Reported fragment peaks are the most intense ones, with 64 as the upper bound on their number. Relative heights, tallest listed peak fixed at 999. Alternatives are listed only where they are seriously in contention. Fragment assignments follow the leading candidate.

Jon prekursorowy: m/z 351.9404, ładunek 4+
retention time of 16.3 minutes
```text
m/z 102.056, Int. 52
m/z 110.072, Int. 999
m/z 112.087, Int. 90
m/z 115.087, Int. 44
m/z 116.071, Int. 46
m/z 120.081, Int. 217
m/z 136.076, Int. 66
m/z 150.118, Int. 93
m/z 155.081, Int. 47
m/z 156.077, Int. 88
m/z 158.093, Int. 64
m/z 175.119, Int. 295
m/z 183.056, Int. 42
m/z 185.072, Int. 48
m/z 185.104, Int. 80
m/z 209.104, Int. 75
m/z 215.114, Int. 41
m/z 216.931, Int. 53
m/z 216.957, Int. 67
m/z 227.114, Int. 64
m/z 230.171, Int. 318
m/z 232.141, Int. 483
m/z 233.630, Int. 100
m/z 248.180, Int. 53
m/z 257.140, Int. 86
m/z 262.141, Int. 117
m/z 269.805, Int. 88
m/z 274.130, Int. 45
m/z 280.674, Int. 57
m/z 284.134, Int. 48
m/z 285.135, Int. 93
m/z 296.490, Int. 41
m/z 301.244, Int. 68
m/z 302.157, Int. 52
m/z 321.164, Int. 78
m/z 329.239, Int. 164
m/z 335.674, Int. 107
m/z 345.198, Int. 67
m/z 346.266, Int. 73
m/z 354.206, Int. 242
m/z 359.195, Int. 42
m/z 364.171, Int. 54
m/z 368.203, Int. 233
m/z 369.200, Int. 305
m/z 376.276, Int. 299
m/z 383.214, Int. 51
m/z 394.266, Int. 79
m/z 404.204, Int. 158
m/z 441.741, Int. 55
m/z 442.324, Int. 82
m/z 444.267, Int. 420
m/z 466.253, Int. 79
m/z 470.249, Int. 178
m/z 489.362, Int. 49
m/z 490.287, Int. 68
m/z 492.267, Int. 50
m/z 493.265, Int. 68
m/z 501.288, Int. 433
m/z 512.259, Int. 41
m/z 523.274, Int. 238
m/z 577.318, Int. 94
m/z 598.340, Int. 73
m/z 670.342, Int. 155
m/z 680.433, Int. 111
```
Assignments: y1 +R 175.12, y2 +G 232.14, y3 +H 369.20, y3 2+ 185.10, y4 +P 466.25, y4 2+ 233.63, y5 +G 523.27, y5 2+ 262.14, y6 +F 670.34, y6 2+ 335.67, y7 2+ +H 404.20, y7 3+ 269.81, y8 3+ +P 302.16, y9 3+ +G 321.16, b1 +[TMT6plex]-V 329.24, b2 +D 444.27, b3 +G 501.29, b4 +P 598.34, b5 2+ +H 368.20, b6 2+ +F 441.74, b7 2+ +G 470.25, y1-NH3 158.09, y2-NH3 215.11, b5-H2O 2+ 359.20, a1 301.24, internal-GP 155.08, internal-HF-CO 257.14, internal-HF 285.14, H immonium 110.07, R-NH3 immonium 112.09, F immonium 120.08, cleaved tag 230.17
First choice: [TMT6plex]-VDGPHFGPHGR (confidence 99%)
Modified residues: a TMT 6/10/11-plex tag on the N-terminus
Chemical formula: C60[13C]4H94N19[15N]O16
Mass error: +4.5 ppm
Matched intensity: 71%
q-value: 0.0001

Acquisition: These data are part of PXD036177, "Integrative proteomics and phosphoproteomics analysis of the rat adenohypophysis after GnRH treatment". Species sampled: Rattus norvegicus. The sample: material: adenohypophysis; multiplexed conditions: negative control and GnRH (gonadorelin) treated. Proteolysis: trypsin. Spectra were recorded on Q Exactive HF using HCD fragmentation.